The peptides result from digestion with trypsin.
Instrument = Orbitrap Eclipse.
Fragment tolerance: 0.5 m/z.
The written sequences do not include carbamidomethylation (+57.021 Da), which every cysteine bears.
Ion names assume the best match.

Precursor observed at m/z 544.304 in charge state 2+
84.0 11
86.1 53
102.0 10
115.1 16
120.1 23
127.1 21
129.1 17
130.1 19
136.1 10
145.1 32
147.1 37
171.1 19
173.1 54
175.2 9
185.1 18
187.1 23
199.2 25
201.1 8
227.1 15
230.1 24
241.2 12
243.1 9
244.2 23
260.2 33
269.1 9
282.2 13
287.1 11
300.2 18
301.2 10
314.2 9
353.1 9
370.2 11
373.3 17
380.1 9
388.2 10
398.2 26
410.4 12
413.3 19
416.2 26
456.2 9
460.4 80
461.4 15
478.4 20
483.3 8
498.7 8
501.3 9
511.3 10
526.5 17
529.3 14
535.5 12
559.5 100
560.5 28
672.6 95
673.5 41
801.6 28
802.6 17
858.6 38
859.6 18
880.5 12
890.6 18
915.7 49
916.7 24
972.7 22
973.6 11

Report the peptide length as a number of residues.
Residue count: 10.

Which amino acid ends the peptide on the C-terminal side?
Lysine, i.e. K.

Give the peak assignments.
L/I immonium	86.1
y1-H2O	129.1
y1	147.1
a2	201.1
b3-H2O	282.2
b3	300.2
y3	373.3
b4-H2O	410.4
y4	460.4
y4 isotope	461.4
b5-H2O	511.3
b5	529.3
precursor-H2O^2+	535.5
y5	559.5
y5 isotope	560.5
y9	972.7
y9 isotope	973.6

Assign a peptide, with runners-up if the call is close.
1. DIAKTVSPEK (almost certain)

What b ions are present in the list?
b3 and b5.

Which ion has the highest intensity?
At m/z 559.5 the ion is y5, which denotes the last 5 residues (VSPEK), charge 1+.

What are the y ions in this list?
y1, y3, y4, y5 and y9.